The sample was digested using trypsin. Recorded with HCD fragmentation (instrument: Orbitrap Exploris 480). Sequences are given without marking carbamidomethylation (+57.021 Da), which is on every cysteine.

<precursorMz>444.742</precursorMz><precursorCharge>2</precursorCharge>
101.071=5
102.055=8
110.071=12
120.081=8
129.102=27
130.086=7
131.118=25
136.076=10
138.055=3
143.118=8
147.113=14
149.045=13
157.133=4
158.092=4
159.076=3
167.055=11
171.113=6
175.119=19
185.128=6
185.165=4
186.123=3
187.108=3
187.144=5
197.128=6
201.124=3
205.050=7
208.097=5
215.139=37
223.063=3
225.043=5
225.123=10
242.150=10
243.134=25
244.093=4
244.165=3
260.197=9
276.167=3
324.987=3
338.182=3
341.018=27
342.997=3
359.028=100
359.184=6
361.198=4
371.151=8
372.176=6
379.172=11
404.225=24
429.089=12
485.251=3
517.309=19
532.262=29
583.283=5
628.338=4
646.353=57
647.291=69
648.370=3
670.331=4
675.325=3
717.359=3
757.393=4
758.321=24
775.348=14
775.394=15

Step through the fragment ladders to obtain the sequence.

The neutral mass calculated from the precursor m/z 444.742 and charge 2+ is 887.469 Da.

Reading the y ions from the C-terminus, with water plus a proton (19.018) as the start:
y1 175.119: +156.101 = R
y2 276.167: +101.048 = T
y 404.225: +128.058 = a gap, perhaps Q, or A + G
y 517.309: +113.084 = L/I
y 646.353: +129.044 = E
y 775.394: +129.041 = a mass that would fit E
Final y -> MH+: 113.08 = L/I

b series | from N-terminus | start H+ (1.007):
b2 243.134: +242.127 = a gap, perhaps E + L/I, or K + N
b3 372.176: +129.042 = E

Reading, N- to C-terminus: L[129.041]EL[128.058]TR (unresolved stretches are given as masses). L is written for L/I.

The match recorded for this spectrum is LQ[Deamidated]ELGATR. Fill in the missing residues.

- Q[Deamidated]: calculated 129.043, observed 129.041
- GA: calculated 128.059, observed 128.058
Its calculated mass is 887.471 Da, and the precursor gives 887.469.

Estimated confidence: firm
Identified fragments: y6 646.35, a2 215.14, b2 243.13, y4 404.23, y1 175.12, y5 517.31, y7 775.39, int. LGA 242.15, b2-H2O 225.12, imm E 102.06, b3 372.18, y6-H2O 628.34, y1-NH3 158.09, y2 276.17